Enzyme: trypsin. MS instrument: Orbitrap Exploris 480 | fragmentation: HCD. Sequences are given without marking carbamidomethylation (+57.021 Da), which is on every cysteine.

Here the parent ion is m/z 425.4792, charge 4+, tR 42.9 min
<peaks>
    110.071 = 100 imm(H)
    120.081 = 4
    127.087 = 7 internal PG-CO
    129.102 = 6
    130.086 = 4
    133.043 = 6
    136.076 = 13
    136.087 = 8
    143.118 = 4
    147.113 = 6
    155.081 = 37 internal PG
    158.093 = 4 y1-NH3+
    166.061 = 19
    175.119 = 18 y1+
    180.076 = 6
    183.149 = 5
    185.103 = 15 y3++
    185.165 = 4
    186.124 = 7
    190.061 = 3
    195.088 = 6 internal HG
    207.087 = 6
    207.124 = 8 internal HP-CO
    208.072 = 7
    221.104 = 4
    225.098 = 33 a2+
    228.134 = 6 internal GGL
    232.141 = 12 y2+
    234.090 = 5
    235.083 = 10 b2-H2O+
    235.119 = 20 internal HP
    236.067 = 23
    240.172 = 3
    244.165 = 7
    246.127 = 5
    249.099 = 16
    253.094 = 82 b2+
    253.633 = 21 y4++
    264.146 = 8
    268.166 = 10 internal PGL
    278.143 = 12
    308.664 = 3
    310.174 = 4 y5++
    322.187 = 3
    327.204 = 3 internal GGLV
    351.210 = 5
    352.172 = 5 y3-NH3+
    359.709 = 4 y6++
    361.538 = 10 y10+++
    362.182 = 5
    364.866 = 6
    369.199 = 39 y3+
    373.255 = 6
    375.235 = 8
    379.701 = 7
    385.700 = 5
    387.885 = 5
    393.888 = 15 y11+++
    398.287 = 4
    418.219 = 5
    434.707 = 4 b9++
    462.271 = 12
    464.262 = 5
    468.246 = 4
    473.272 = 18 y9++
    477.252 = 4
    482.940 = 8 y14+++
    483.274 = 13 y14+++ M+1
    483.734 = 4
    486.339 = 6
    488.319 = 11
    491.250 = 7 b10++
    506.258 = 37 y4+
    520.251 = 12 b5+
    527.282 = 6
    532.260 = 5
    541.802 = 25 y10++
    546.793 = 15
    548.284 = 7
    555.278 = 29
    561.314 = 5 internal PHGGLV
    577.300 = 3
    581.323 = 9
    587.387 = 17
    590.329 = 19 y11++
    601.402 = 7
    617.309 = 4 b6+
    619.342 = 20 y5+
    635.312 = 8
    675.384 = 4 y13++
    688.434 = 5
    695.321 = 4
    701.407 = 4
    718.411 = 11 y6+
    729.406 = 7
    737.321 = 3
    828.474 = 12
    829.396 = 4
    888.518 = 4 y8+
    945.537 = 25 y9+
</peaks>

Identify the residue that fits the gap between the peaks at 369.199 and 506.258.
Observed 137.059, residue mass 137.059, matched to histidine (H).

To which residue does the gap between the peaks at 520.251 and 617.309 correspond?
They sit 97.058 apart, and that matches proline (P) (residue mass 97.053).

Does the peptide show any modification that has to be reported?
No modifications to list.

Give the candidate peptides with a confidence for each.
- DHPGLPHGGLVIHHGR, secure